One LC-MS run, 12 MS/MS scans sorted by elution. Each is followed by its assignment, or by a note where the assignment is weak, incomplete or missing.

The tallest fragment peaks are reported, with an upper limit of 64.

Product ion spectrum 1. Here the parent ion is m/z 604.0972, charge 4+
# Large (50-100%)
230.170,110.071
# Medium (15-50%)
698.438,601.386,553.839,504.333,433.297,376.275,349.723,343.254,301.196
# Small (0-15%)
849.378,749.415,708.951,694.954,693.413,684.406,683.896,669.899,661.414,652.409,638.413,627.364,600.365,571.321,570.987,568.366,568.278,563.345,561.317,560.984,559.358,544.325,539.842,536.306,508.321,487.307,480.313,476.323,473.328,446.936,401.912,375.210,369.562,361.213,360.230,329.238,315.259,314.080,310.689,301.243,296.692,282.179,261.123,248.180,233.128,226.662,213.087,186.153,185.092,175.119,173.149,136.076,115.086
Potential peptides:
#1 [TMT6plex]-VLM[Oxidation]K[TMT6plex]S[Phospho]PSPALHPPQK[TMT6plex] | fairly confident, 90%
#2 [TMT6plex]-VLM[Oxidation]K[TMT6plex]SPS[Phospho]PALHPPQK[TMT6plex] | doubtful, 10%
What each peak is under the best match:
376.28  y(1) +K[TMT6plex]
504.33  y(2) +Q
601.39  y(3) +P
301.20  y(3)²⁺
698.44  y(4) +P
349.72  y(4)²⁺
329.24  b(1) +[TMT6plex]-V
487.31  y(2)-NH3
508.32  b(5)-H3PO4²⁺
600.37  b(7)-H3PO4²⁺
684.41  b(9)-H3PO4²⁺
301.24  a(1)
282.18  int. PAL
110.07  immonium H
230.17  whole tag

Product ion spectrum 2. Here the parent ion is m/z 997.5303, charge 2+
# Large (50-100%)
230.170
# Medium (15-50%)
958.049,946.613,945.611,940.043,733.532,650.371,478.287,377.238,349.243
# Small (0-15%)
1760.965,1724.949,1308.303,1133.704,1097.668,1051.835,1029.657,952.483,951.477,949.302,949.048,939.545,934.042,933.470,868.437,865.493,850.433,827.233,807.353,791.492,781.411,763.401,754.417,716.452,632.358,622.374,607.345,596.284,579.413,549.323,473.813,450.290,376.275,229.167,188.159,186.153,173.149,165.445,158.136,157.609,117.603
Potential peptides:
#1 [TMT6plex]-FTATMST[Phospho]PDK[TMT6plex]K[TMT6plex] | fairly confident, 85%
#2 [TMT6plex]-FTATMS[Phospho]TPDK[TMT6plex]K[TMT6plex] | doubtful, 5%
What each peak is under the best match:
376.28  y(1) +K[TMT6plex]
733.53  y(2) +K[TMT6plex]
945.61  y(4) +PD
377.24  b(1) +[TMT6plex]-F
478.29  b(2) +T
549.32  b(3) +A
650.37  b(4) +T
781.41  b(5) +M
868.44  b(6) +S
632.36  b(4)-H2O
763.40  b(5)-H2O
850.43  b(6)-H2O
951.48  b(7)-H3PO4
349.24  a(1)
450.29  a(2)
622.37  a(4)
230.17  whole tag
946.61  y(4) isotope
952.48  b(7)-H3PO4 isotope

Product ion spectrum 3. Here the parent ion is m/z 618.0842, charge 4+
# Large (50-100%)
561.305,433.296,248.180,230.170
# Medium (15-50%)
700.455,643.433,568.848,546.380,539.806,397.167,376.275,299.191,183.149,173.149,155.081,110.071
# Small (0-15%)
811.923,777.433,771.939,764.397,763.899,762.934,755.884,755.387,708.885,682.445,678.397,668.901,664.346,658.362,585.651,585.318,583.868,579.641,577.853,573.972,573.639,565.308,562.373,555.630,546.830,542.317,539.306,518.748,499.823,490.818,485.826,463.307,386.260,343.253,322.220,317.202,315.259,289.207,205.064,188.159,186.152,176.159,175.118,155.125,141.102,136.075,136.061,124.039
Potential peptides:
#1 [TMT6plex]-S[Phospho]PQVK[TMT6plex]PASTMGM[Oxidation]GPLGK[TMT6plex] | fairly confident, 85%
#2 [TMT6plex]-SPQVK[TMT6plex]PAS[Phospho]TMGM[Oxidation]GPLGK[TMT6plex] | doubtful, 5%
What each peak is under the best match:
376.28  y(1) +K[TMT6plex]
433.30  y(2) +G
546.38  y(3) +L
643.43  y(4) +P
322.22  y(4)²⁺
700.46  y(5) +G
397.17  b(1) +[TMT6plex]-S[Phospho]
539.81  b(5)²⁺
811.92  b(11)²⁺
490.82  b(5)-H3PO4²⁺
658.36  b(8)-H2O²⁺
668.90  b(9)-H3PO4²⁺
708.89  b(9)-H2O²⁺
762.93  b(11)-H3PO4²⁺
682.45  int. PQVK[TMT6plex]
230.17  whole tag

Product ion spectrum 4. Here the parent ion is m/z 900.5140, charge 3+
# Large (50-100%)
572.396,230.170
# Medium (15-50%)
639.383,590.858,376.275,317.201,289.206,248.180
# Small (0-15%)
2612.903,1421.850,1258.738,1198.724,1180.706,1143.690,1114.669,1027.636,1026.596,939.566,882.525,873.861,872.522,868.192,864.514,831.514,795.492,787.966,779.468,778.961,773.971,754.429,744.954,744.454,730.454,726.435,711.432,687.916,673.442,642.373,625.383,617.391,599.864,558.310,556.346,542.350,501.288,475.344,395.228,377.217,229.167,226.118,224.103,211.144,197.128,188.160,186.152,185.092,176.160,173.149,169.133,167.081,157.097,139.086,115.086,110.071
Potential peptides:
#1 [TMT6plex]-SPSGPVK[TMT6plex]S[Phospho]PPLSPVGTTPVK[TMT6plex] | confident, 99%
What each peak is:
376.28  y(1) +K[TMT6plex]
475.34  y(2) +V
572.40  y(3) +P
673.44  y(4) +T
831.51  y(6) +GT
1027.64  y(8) +PV
1114.67  y(9) +S
1421.85  y(12) +PPL
711.43  y(12)²⁺
317.20  b(1) +[TMT6plex]-S
501.29  b(3) +PS
558.31  b(4) +G
754.43  b(6) +PV
556.35  b(7)²⁺ +K[TMT6plex]
1180.71  b(8)-H3PO4
590.86  b(8)-H3PO4²⁺
639.38  b(9)-H3PO4²⁺
687.92  b(10)-H3PO4²⁺
744.45  b(11)-H3PO4²⁺
787.97  b(12)-H3PO4²⁺
289.21  a(1)
726.44  a(6)
157.10  int. VG
167.08  int. PS-H2O
169.13  int. PV-CO
185.09  int. PS
197.13  int. PV
211.14  int. PL
395.23  int. PPLS
795.49  int. PSGPVK[TMT6plex]
230.17  whole tag
744.95  b(11)-H3PO4²⁺ isotope

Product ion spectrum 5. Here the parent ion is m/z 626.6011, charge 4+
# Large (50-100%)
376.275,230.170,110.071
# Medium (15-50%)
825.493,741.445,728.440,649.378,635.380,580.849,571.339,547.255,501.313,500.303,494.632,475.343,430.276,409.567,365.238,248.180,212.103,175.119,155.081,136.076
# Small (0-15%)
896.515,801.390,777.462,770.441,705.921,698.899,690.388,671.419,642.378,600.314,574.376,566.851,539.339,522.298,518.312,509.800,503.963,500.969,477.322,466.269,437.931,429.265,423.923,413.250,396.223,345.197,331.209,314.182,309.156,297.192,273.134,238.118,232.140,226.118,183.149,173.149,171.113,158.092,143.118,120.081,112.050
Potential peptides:
#1 [TMT6plex]-DSDK[TMT6plex]RPS[Phospho]LGLAPGGLAVVGR | fairly confident, 90%
#2 [TMT6plex]-DS[Phospho]DK[TMT6plex]RPSLGLAPGGLAVVGR | doubtful, 10%
What each peak is under the best match:
175.12  y(1) +R
232.14  y(2) +G
331.21  y(3) +V
430.28  y(4) +V
501.31  y(5) +A
671.42  y(7) +GL
728.44  y(8) +G
825.49  y(9) +P
413.25  y(9)²⁺
345.20  b(1) +[TMT6plex]-D
547.26  b(3) +SD
158.09  y(1)-NH3
314.18  y(3)-NH3
522.30  b(5)-NH3²⁺
698.90  b(9)-H3PO4²⁺
212.10  int. PGG
226.12  int. APG
396.22  int. PGGLA
230.17  whole tag

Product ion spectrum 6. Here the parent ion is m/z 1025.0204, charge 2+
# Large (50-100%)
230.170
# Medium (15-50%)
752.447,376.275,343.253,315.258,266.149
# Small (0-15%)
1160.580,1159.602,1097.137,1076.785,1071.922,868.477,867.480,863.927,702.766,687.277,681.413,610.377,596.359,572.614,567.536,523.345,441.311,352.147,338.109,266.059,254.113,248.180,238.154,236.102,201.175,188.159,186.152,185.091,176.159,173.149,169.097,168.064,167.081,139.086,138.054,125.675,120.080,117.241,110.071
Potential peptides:
#1 [TMT6plex]-LPSS[Phospho]PVYEDAASFK[TMT6plex] | leaning, 80%
#2 [TMT6plex]-LPS[Phospho]SPVYEDAASFK[TMT6plex] | doubtful, 15%
What each peak is under the best match:
376.28  y(1) +K[TMT6plex]
523.35  y(2) +F
610.38  y(3) +S
681.41  y(4) +A
752.45  y(5) +A
867.48  y(6) +D
1159.60  y(8) +YE
343.25  b(1) +[TMT6plex]-L
596.36  b(4)-H3PO4
315.26  a(1)
120.08  immonium F
230.17  whole tag
868.48  y(6) isotope

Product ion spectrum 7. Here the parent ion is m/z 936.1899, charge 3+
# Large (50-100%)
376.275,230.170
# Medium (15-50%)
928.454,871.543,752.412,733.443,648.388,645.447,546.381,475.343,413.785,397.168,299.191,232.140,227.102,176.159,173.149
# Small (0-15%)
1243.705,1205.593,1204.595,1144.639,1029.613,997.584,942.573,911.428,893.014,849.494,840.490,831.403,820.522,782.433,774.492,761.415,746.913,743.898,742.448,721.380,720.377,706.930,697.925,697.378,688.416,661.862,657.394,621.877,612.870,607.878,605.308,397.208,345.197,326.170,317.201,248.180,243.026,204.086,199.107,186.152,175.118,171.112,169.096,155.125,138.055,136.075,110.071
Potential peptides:
#1 [TMT6plex]-S[Phospho]PSSK[TMT6plex]PSLAVAVDSAPEVAVK[TMT6plex] | fairly confident, 90%
What each peak is:
376.28  y(1) +K[TMT6plex]
475.34  y(2) +V
546.38  y(3) +A
645.45  y(4) +V
774.49  y(5) +E
871.54  y(6) +P
942.57  y(7) +A
1029.61  y(8) +S
1144.64  y(9) +D
1243.71  y(10) +V
397.17  b(1) +[TMT6plex]-S[Phospho]
661.86  b(8)²⁺
697.38  b(9)²⁺ +A
746.91  b(10)²⁺ +V
782.43  b(11)²⁺ +A
612.87  b(8)-H3PO4²⁺
648.39  b(9)-H3PO4²⁺
697.93  b(10)-H3PO4²⁺
733.44  b(11)-H3PO4²⁺
840.49  b(13)-H3PO4²⁺
326.17  int. PEV
397.21  int. APEV
230.17  whole tag

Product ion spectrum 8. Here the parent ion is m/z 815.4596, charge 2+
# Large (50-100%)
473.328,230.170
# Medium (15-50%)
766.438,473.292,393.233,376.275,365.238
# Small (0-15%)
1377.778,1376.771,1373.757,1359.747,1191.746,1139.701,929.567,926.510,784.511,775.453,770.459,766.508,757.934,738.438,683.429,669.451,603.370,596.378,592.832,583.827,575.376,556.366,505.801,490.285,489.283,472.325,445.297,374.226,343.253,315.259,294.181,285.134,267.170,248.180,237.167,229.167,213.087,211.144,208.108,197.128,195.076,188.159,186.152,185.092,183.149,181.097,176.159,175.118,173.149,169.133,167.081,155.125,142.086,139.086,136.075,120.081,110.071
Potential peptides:
#1 [TMT6plex]-YPIYPLT[Phospho]PK[TMT6plex] | confident, 99%
What each peak is:
376.28  y(1) +K[TMT6plex]
473.33  y(2) +P
393.23  b(1) +[TMT6plex]-Y
490.29  b(2) +P
603.37  b(3) +I
766.44  b(4) +Y
556.37  y(3)-H3PO4
669.45  y(4)-H3PO4
766.51  y(5)-H3PO4
929.57  y(6)-H3PO4
1139.70  y(8)-H3PO4
365.24  a(1)
575.38  a(3)
738.44  a(4)
136.08  immonium Y
230.17  whole tag

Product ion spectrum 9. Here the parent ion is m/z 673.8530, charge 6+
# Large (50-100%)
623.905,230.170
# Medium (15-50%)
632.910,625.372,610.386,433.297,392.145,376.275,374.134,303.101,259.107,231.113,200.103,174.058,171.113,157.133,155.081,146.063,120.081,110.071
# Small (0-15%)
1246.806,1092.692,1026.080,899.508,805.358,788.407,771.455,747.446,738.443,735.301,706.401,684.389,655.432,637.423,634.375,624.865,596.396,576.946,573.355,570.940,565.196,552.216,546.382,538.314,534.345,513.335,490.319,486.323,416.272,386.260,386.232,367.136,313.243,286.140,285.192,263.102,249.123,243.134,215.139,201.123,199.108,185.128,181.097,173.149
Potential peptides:
#1 [Acetyl]-MEFDLGAALEPTSQK[TMT6plex]PGVGAGHGGDPK[TMT6plex]LS[Phospho]PHK[TMT6plex] | fairly confident, 90%
What each peak is:
376.28  y(1) +K[TMT6plex]
513.34  y(2) +H
610.39  y(3) +P
174.06  b(1) +[Acetyl]-M
303.10  b(2) +E
565.20  b(4) +FD
735.30  b(6) +LG
1246.81  y(7)-H3PO4
623.91  y(7)-H3PO4²⁺
738.44  y(10)-H3PO4²⁺
899.51  y(14)-H3PO4²⁺
1026.08  y(17)-H3PO4²⁺
146.06  a(1)
200.10  int. GAA
286.14  int. DLG
367.14  int. HGGD
374.13  int. EFD-H2O
392.15  int. EFD
573.36  int. SQK[TMT6plex]
771.46  int. PTSQK[TMT6plex]
110.07  immonium H
120.08  immonium F
230.17  whole tag

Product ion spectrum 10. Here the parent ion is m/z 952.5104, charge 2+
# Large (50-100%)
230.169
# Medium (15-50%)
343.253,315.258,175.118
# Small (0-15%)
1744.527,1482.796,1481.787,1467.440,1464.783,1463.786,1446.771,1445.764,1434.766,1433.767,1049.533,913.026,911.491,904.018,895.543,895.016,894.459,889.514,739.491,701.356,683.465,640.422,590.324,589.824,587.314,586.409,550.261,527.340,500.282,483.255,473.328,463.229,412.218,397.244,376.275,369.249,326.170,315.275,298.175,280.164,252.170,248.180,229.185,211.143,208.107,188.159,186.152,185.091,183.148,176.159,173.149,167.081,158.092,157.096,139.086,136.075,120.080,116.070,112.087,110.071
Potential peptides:
#1 [TMT6plex]-IPSIVSS[Phospho]PLNSPLDR | leaning, 80%
#2 [TMT6plex]-IPSIVS[Phospho]SPLNSPLDR | doubtful, 20%
What each peak is under the best match:
175.12  y(1) +R
500.28  y(4) +PLD
587.31  y(5) +S
701.36  y(6) +N
911.49  y(8) +PL
343.25  b(1) +[TMT6plex]-I
527.34  b(3) +PS
640.42  b(4) +I
739.49  b(5) +V
158.09  y(1)-NH3
483.26  y(4)-NH3
894.46  y(8)-NH3
1463.79  y(14)-H3PO4
895.54  b(7)-H3PO4
315.26  a(1)
280.16  int. PSI-H2O
298.18  int. PSI
326.17  int. PLD
397.24  int. PSIV
412.22  int. PLNS
112.09  immonium R-NH3
230.17  whole tag

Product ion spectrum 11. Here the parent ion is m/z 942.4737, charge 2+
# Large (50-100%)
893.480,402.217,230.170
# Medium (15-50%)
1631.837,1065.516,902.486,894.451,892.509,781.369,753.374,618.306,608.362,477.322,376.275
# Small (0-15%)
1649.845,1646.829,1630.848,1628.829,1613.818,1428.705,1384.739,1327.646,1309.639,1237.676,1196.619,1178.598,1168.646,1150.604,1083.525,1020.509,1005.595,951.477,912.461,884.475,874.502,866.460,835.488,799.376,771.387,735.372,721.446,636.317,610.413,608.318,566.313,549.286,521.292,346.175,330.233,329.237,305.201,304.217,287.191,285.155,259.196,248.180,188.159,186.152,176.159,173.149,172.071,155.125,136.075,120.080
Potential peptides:
#1 [TMT6plex]-GDFS[Phospho]YIGNLMTK[TMT6plex] | confident, 99%
What each peak is:
376.28  y(1) +K[TMT6plex]
477.32  y(2) +T
608.36  y(3) +M
721.45  y(4) +L
835.49  y(5) +N
892.51  y(6) +G
1005.60  y(7) +I
1168.65  y(8) +Y
799.38  y(11)²⁺ +DFS[Phospho]
287.19  b(1) +[TMT6plex]-G
402.22  b(2) +D
549.29  b(3) +F
874.50  y(6)-H2O
1237.68  y(9)-H3PO4
1384.74  y(10)-H3PO4
618.31  b(4)-H3PO4
781.37  b(5)-H3PO4
894.45  b(6)-H3PO4
951.48  b(7)-H3PO4
1065.52  b(8)-H3PO4
1178.60  b(9)-H3PO4
1309.64  b(10)-H3PO4
259.20  a(1)
521.29  a(3)
893.48  p-H3PO4²⁺
172.07  int. GN
285.16  int. IGN
346.18  int. LMT
120.08  immonium F
136.08  immonium Y
230.17  whole tag

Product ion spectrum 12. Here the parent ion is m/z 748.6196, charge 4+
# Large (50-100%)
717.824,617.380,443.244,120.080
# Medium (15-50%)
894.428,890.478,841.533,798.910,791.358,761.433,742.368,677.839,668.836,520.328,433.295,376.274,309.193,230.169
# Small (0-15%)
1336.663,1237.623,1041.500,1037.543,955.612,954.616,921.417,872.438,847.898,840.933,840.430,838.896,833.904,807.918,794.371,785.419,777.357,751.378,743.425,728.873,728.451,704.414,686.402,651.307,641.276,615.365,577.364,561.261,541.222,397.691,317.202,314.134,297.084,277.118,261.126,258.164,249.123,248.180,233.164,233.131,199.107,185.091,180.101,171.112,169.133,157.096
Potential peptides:
#1 [TMT6plex]-SGS[Phospho]PRPTEPTDFLM[Oxidation]LFEGSPSGK[TMT6plex] | confident, 98%
What each peak is:
376.27  y(1) +K[TMT6plex]
433.30  y(2) +G
520.33  y(3) +S
617.38  y(4) +P
309.19  y(4)²⁺
704.41  y(5) +S
761.43  y(6) +G
890.48  y(7) +E
1037.54  y(8) +F
317.20  b(1) +[TMT6plex]-S
541.22  b(3) +GS[Phospho]
794.37  b(5) +PR
397.69  b(5)²⁺
561.26  b(8)²⁺ +PTE
717.82  b(11)²⁺ +PTD
791.36  b(12)²⁺ +F
847.90  b(13)²⁺ +L
921.42  b(14)²⁺ +M[Oxidation]
686.40  y(5)-H2O
743.43  y(6)-H2O
443.24  b(3)-H3PO4
651.31  b(10)-H2O²⁺
1336.66  b(11)-H3PO4
668.84  b(11)-H3PO4²⁺
742.37  b(12)-H3PO4²⁺
798.91  b(13)-H3PO4²⁺
838.90  b(13)-H2O²⁺
872.44  b(14)-H3PO4²⁺
157.10  int. SP-CO
171.11  int. PT-CO
185.09  int. SP
199.11  int. PT
233.13  int. LM[Oxidation]-CO
249.12  int. FE-CO
261.13  int. LM[Oxidation]
277.12  int. FE
314.13  int. PTD
641.28  int. PTEPTD
120.08  immonium F
230.17  whole tag

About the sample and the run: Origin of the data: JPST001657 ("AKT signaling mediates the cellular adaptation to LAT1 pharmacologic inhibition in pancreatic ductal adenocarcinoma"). Taxonomy: Homo sapiens. The study asks how pancreatic cancer cells adapt to pharmacologic inhibition of the amino acid transporter LAT1. MIA PaCa-2 cells were treated with the LAT1 inhibitor JPH203, and a second experiment combined it with the AKT inhibitor MK-2206. Each experiment is one TMT-multiplexed set: the phosphoproteomics set was enriched by IMAC and run as several fractions, and the combination set was run as two runs. The peptides come from proteins digested with trypsin. Acquisition was done on Q Exactive.